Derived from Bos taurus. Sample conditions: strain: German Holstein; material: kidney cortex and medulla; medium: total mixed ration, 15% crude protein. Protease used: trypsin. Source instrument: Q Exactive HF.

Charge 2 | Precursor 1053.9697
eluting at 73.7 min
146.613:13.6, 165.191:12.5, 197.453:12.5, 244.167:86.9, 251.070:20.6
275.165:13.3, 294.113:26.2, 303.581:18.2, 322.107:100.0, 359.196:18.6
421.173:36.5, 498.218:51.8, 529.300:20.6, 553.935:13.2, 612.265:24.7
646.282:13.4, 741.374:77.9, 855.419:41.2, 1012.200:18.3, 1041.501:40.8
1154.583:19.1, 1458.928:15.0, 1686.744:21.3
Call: C[Trioxidation]VAVGESDGSIWNPDGIDPK (good, 90%)
Molecular formula: C88H135N23O35S
Theoretical neutral mass: 2105.9212 Da
Precursor mass error: +1.7 ppm
Share of listed intensity explained: 78%
Source protein: Glutamate dehydrogenase 1, mitochondrial (GLUD1, A0A140T871)
Organism: Bos taurus
Measured neutral mass: 2105.925 Da
Order not fixed by the main ion series: C1-V2, G5-S10, P14-D15, G16-I17, P19-K20
Fragment ions:
m/z 244.17: y2
m/z 251.07: b2
m/z 294.11: a3
m/z 322.11: b3
m/z 359.20: y3
m/z 421.17: b4
m/z 498.22: int(PDGID)
m/z 529.30: y5
m/z 741.37: y7
m/z 855.42: y8
m/z 1041.50: y9
m/z 1154.58: y10
m/z 1686.74: y16